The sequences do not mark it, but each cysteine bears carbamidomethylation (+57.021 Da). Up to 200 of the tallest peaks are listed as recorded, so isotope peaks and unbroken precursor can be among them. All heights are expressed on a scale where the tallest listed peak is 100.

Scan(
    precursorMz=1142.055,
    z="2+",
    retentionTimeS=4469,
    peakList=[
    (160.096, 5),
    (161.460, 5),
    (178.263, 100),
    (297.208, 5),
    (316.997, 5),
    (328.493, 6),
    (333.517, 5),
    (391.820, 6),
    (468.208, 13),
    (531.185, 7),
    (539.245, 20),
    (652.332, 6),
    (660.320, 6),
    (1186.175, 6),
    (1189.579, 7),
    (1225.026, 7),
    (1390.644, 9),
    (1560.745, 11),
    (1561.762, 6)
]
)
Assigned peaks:
660.32	y6
1189.58	y12
1390.64	y14 +SN
1560.75	y16 +GI
468.21	b4
539.25	b5 +A
652.33	b6 +I
Peptide matches: {"(pyro)-QVQEAIAGISNAAQATSPTDEAK": "90%"}
Formula: C95H155N27O38
Monoisotopic mass: 2282.1026 Da
Matched intensity: 31%
Backbone bonds with an ion: 7 of 22
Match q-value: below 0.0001
From protein: Catenin alpha-2 (CTNNA2, A0A2I3M703)
Order taken from the database: Q1-E4, G8-I9, S10-N11, A12-S17, P18-K23

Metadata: Putamen and entorhinal cortex patches lysed in RIPA; 5 µg protein short SDS-PAGE, in-gel trypsin digestion, peptide extraction; label-free LC-MS/MS on Orbitrap Fusion Lumos. The proteins underwent trypsin digestion. The instrument in this experiment was Orbitrap Fusion Lumos; ions were fragmented by HCD.